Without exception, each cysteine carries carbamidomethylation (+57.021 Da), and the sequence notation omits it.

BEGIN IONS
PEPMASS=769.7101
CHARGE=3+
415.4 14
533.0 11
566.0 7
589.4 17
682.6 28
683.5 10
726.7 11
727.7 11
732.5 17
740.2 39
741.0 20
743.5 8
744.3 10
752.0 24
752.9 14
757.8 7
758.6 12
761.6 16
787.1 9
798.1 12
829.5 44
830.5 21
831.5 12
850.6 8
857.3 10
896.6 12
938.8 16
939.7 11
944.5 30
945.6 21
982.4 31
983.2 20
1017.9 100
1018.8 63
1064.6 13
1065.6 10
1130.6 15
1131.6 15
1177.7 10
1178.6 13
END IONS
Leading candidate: DGIKNPFYELWDPTNPATTK (confidence 0.90)
PTMs: none
Elemental formula: C106H155N25O33
Precursor mass error: -5.8 ppm
Species: Chlamydomonas reinhardtii
Order taken from the database: D1-E9, T14-K20
Assigned peaks: 829.5 = y8; 740.2 = b12²⁺; 944.5 = y9; 682.6 = b11²⁺; 830.5 = y8 iso1; 945.6 = y9 iso1; 732.5 = y7; 589.4 = b10²⁺; 1130.6 = y10; 415.4 = y8²⁺; 1064.6 = b9; 533.0 = b9²⁺; 1177.7 = b10; 1065.6 = b9 iso1; 566.0 = y10²⁺

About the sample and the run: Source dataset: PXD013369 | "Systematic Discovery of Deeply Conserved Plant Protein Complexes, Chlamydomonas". The specimen is from Chlamydomonas reinhardtii. Sample conditions: run type: fraction series; strain: UTEX 2337 (cell wall-less); material: whole cells; extract: nuclear extract (CelLytic PN kit); method: size exclusion fractionation (BioSep-SEC-s4000), Orbitrap Fusion; fraction: 34. The enzyme used for digestion was trypsin. Expect fragment mass errors of up to 0.5 m/z.